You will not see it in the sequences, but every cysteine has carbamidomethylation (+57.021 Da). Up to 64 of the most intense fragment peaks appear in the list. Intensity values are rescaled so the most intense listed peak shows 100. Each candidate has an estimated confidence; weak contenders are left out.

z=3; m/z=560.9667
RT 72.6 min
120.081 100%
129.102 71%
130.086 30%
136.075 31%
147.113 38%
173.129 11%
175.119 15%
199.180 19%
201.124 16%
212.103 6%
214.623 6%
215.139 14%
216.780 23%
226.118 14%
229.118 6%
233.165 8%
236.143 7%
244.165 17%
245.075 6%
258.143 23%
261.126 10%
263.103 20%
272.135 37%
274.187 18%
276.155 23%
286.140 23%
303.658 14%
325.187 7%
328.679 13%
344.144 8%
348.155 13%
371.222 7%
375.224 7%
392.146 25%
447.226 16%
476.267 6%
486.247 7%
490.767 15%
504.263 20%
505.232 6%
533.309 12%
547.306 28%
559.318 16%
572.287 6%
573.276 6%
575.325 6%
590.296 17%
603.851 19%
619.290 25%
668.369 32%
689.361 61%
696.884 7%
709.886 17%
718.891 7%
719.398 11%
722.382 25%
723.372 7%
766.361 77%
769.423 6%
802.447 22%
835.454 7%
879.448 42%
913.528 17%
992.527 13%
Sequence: NKPYSVLLFDEVEK
Estimated probability: 99%
Mass error: +0.7 ppm
Bonds covered: 9 of 13
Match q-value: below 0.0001
Protein: ATP-dependent Clp protease ATP-binding subunit (IGS65_006955, A0AAX1K1P5)
Protein positions: 615-628
Protein's organism: Streptococcus mutans
Precursor neutral mass: 1679.878 Da
Matched peaks:
mz,ion
120.081,imm. F
129.102,y1-H2O
130.086,y1-NH3
136.075,imm. Y
147.113,y1
201.124,int(EV-CO)
226.118,b2-NH3
229.118,int(EV)
245.075,int(DE)
258.143,y2-H2O
261.126,int(PY)
263.103,int(FD)
276.155,y2
344.144,int(DEV)
348.155,int(PYS)
375.224,y3
392.146,int(FDE)
447.226,int(PYSV)
504.263,y4
505.232,int(LFDE)
572.287,b5-H2O
590.296,b5
619.290,y5
689.361,b6
766.361,y6
802.447,b7
879.448,y7
992.527,y8

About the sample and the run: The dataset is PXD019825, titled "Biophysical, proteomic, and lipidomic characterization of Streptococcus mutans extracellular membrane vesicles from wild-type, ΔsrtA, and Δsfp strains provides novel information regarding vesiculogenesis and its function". The biological material was derived from Streptococcus mutans serotype C. Sample conditions: material: cytoplasmic membrane; medium: Terleckyj defined medium; genotype: wild type. The digest was prepared with trypsin. Acquisition was done on Q Exactive HF.